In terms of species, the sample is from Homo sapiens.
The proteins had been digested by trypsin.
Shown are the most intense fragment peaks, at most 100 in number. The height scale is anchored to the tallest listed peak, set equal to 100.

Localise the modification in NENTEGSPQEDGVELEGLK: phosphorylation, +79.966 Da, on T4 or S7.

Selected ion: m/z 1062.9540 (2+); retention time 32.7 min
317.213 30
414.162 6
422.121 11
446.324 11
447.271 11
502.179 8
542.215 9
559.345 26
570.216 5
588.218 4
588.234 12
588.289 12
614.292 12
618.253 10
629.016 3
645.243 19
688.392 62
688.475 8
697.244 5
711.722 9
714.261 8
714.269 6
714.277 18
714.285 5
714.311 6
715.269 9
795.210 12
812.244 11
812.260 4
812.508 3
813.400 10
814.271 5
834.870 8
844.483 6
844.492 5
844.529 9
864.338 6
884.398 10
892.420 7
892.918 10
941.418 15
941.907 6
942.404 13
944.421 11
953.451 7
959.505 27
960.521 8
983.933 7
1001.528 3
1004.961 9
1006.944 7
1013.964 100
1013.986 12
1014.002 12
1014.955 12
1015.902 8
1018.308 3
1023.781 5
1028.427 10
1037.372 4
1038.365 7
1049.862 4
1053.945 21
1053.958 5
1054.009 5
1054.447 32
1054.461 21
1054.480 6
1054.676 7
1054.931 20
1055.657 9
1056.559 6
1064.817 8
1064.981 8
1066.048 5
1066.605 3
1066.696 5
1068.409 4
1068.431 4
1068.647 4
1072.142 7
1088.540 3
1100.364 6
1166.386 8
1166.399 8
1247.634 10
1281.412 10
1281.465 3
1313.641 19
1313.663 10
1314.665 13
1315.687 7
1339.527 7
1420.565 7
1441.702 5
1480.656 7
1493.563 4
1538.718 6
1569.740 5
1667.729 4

Checked against b5 at 588.218, b6 at 645.243 and y13 at 1480.656: S7 fits, no fit for T4. Site assignment: S7 (NENTEGS(ph)PQEDGVELEGLK).

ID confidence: 98%
Assignments: 317.213 y3 | 559.345 y5 | 688.392 y6 | 844.483 y8 | 959.505 y9 | 1088.540 y10 | 1313.663 y12 | 1480.656 y13 | 884.398 y16^2 | 941.418 y17^2 | 588.218 b5 | 645.243 b6 | 812.244 b7 | 1037.372 b9 | 1166.399 b10 | 1281.412 b11 | 892.420 y17-H3PO4^2 | 570.216 b5-H2O | 714.269 b7-H3PO4 | 795.210 b7-NH3 | 1068.431 b10-H3PO4 | 1339.527 b13-H3PO4 | 1013.964 parent-H3PO4^2 | 1053.945 parent-H2O^2 | 1054.447 parent-NH3^2 | 892.918 y17-H3PO4^2 iso1 | 1314.665 y12 iso1